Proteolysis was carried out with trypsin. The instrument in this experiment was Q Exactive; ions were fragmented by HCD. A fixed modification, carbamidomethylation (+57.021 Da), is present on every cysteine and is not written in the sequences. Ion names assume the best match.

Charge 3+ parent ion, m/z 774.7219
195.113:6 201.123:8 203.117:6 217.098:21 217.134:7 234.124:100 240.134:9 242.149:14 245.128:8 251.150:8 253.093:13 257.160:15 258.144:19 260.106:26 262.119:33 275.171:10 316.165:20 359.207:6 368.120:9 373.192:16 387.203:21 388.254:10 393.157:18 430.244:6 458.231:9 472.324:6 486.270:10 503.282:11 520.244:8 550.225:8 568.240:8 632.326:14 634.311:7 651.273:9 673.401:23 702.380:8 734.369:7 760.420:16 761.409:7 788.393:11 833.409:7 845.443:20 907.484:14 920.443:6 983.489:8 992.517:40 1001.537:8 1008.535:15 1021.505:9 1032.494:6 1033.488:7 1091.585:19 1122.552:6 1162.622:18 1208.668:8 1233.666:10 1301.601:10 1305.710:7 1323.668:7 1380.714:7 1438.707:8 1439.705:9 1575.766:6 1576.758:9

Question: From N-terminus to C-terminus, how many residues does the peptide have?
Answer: Residues: 19.

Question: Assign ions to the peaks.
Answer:
y2 +QK: 275.171
y3 +I: 388.254
y4 +D: 503.282
y5 +E: 632.326
y6 +K: 760.420
y7 +F: 907.484
y8 +T: 1008.535
y11 +DSL: 1323.668
y12 +D: 1438.707
y13 +H: 1575.766
y13(2+): 788.393
b2 +NF: 262.119
b3 +M: 393.157
y2-H2O: 257.160
y2-NH3: 258.144
a2: 234.124
HDD internal: 368.120
MQL internal: 373.192
FKED internal: 520.244
y12 isotope: 1439.705
y13 isotope: 1576.758

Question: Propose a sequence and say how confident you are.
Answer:
1. NFMQLIHDDSLTFKEDIQK - almost certain

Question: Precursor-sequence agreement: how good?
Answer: The calculated m/z equals 774.7193; accordingly, the error equals +3.3 ppm.